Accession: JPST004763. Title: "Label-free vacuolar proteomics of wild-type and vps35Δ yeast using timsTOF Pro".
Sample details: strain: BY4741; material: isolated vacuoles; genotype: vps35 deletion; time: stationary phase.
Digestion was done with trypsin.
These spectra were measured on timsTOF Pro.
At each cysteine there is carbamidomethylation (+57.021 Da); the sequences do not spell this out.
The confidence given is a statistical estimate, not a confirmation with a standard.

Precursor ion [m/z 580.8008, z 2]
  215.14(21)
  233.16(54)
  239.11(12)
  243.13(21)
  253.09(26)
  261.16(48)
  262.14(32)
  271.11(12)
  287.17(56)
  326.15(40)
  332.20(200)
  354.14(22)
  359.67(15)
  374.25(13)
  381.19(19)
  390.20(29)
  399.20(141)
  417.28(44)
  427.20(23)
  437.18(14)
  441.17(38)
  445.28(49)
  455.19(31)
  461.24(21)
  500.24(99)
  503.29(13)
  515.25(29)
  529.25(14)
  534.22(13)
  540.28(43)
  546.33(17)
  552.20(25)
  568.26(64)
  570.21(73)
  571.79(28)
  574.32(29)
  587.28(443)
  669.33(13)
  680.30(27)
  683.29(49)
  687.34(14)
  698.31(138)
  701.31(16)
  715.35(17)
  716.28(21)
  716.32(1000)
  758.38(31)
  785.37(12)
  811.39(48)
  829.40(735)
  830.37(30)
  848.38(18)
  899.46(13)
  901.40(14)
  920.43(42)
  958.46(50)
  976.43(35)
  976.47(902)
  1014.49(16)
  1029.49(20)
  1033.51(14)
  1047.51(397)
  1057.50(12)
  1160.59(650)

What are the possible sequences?
LAFLESTHDK
Certainty: almost certain
Could also be: none

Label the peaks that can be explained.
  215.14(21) [LE-CO internal]
  233.16(54) [FL-CO internal]
  239.11(12) [TH internal]
  243.13(21) [LE internal]
  253.09(26) [HD internal]
  261.16(48) [FL internal]
  262.14(32) [y2]
  271.11(12) [unassigned]
  287.17(56) [unassigned]
  326.15(40) [STH internal]
  332.20(200) [b3]
  354.14(22) [THD internal]
  359.67(15) [unassigned]
  374.25(13) [unassigned]
  381.19(19) [unassigned]
  390.20(29) [FLE internal]
  399.20(141) [y3]
  417.28(44) [a4]
  427.20(23) [unassigned]
  437.18(14) [unassigned]
  441.17(38) [STHD internal]
  445.28(49) [b4]
  455.19(31) [ESTH internal]
  461.24(21) [AFLE internal]
  500.24(99) [y4]
  503.29(13) [unassigned]
  515.25(29) [y9-H2O^2]
  529.25(14) [unassigned]
  534.22(13) [unassigned]
  540.28(43) [unassigned]
  546.33(17) [a5]
  552.20(25) [unassigned]
  568.26(64) [unassigned]
  570.21(73) [unassigned]
  571.79(28) [p-H2O^2]
  574.32(29) [b5]
  587.28(443) [y5]
  669.33(13) [unassigned]
  680.30(27) [unassigned]
  683.29(49) [unassigned]
  687.34(14) [unassigned]
  698.31(138) [y6-H2O]
  701.31(16) [unassigned]
  715.35(17) [unassigned]
  716.28(21) [unassigned]
  716.32(1000) [y6]
  758.38(31) [unassigned]
  785.37(12) [unassigned]
  811.39(48) [y7-H2O]
  829.40(735) [y7]
  830.37(30) [unassigned]
  848.38(18) [unassigned]
  899.46(13) [b8]
  901.40(14) [unassigned]
  920.43(42) [unassigned]
  958.46(50) [y8-H2O]
  976.43(35) [unassigned]
  976.47(902) [y8]
  1014.49(16) [b9]
  1029.49(20) [y9-H2O]
  1033.51(14) [unassigned]
  1047.51(397) [y9]
  1057.50(12) [unassigned]
  1160.59(650) [p]

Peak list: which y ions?
y2, y3, y4, y5, y6, y7, y8 and y9.

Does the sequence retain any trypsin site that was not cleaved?
None.

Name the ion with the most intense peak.
m/z 716.32 is y6: the last 6 residues (ESTHDK), charge 1+.